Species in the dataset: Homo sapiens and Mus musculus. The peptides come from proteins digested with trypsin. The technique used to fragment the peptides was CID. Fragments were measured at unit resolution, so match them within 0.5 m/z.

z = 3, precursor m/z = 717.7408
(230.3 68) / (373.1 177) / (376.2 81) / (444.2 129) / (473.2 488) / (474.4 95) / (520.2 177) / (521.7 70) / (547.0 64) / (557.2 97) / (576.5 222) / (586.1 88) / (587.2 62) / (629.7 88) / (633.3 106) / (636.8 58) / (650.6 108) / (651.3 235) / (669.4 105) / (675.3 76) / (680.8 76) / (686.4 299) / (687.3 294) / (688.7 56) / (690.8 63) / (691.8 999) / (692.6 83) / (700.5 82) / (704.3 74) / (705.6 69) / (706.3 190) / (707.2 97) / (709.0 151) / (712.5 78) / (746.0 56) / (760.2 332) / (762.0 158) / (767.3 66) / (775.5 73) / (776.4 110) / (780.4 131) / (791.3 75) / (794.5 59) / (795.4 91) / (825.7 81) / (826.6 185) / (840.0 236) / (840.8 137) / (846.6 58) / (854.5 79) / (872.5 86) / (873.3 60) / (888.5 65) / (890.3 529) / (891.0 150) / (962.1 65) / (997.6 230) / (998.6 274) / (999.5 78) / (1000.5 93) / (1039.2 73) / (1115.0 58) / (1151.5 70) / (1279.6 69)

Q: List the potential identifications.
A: (tmt)-LK(tmt)PSGTEEAFC(cam)PK(tmt)
Reliability: near certain
Runners-up: n/a

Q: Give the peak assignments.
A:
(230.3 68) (unassigned) / (373.1 177) (unassigned) / (376.2 81) (y1) / (444.2 129) (unassigned) / (473.2 488) (y2) / (474.4 95) (y2 iso1) / (520.2 177) (unassigned) / (521.7 70) (b6++) / (547.0 64) (unassigned) / (557.2 97) (unassigned) / (576.5 222) (unassigned) / (586.1 88) (unassigned) / (587.2 62) (unassigned) / (629.7 88) (unassigned) / (633.3 106) (y3) / (636.8 58) (unassigned) / (650.6 108) (unassigned) / (651.3 235) (b8++) / (669.4 105) (unassigned) / (675.3 76) (unassigned) / (680.8 76) (unassigned) / (686.4 299) (b9++) / (687.3 294) (unassigned) / (688.7 56) (unassigned) / (690.8 63) (unassigned) / (691.8 999) (unassigned) / (692.6 83) (unassigned) / (700.5 82) (b2) / (704.3 74) (unassigned) / (705.6 69) (unassigned) / (706.3 190) (unassigned) / (707.2 97) (unassigned) / (709.0 151) (unassigned) / (712.5 78) (unassigned) / (746.0 56) (unassigned) / (760.2 332) (b10++) / (762.0 158) (unassigned) / (767.3 66) (unassigned) / (775.5 73) (unassigned) / (776.4 110) (unassigned) / (780.4 131) (y4) / (791.3 75) (unassigned) / (794.5 59) (unassigned) / (795.4 91) (unassigned) / (825.7 81) (unassigned) / (826.6 185) (unassigned) / (840.0 236) (b11++) / (840.8 137) (unassigned) / (846.6 58) (unassigned) / (854.5 79) (unassigned) / (872.5 86) (unassigned) / (873.3 60) (unassigned) / (888.5 65) (b12++) / (890.3 529) (unassigned) / (891.0 150) (unassigned) / (962.1 65) (unassigned) / (997.6 230) (unassigned) / (998.6 274) (unassigned) / (999.5 78) (unassigned) / (1000.5 93) (unassigned) / (1039.2 73) (unassigned) / (1115.0 58) (unassigned) / (1151.5 70) (unassigned) / (1279.6 69) (unassigned)

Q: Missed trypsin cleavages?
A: None present.

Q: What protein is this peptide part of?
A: Ubiquitin carboxyl-terminal hydrolase 38 (Usp38, Q8BW70, Mus musculus), residues 824 to 836.